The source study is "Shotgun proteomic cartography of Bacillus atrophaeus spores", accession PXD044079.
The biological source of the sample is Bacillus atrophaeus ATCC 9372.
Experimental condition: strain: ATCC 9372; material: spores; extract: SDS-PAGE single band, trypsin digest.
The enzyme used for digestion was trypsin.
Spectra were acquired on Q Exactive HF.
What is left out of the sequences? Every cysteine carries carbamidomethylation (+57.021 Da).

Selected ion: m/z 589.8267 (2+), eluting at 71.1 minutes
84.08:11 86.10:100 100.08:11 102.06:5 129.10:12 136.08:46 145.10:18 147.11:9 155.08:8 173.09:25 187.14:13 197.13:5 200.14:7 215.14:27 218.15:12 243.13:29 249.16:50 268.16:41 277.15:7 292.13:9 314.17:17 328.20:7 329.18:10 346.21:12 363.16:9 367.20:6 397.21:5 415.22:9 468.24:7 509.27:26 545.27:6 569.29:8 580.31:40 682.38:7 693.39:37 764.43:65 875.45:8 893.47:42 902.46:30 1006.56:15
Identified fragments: [(84.08, "K-NH3 immonium"), (86.10, "L/I immonium"), (102.06, "E immonium"), (129.10, "y1-H2O"), (136.08, "Y immonium"), (145.10, "a2"), (147.11, "y1"), (155.08, "b2-H2O"), (173.09, "b2"), (187.14, "TL-CO internal"), (197.13, "TL-H2O internal"), (200.14, "y2-H2O"), (215.14, "TL internal"), (218.15, "y2"), (243.13, "LE internal"), (268.16, "b3-H2O"), (292.13, "YQ internal"), (314.17, "LEA internal"), (328.20, "y3-H2O"), (329.18, "y3-NH3"), (346.21, "y3"), (363.16, "AYQ internal"), (397.21, "b4-H2O"), (415.22, "b4"), (468.24, "b5-H2O"), (509.27, "y4"), (580.31, "y5"), (693.39, "y6"), (764.43, "y7"), (893.47, "y8"), (1006.56, "y9")]
Call: ATLEALAYQAK
Confidence in the match: 0.99
Modifications: none | Molecular formula: C53H87N13O17 | Monoisotopic mass: 1177.6343 Da | Matched intensity: 84% | Bonds covered: 9 of 10 | Neutral mass: 1177.639 Da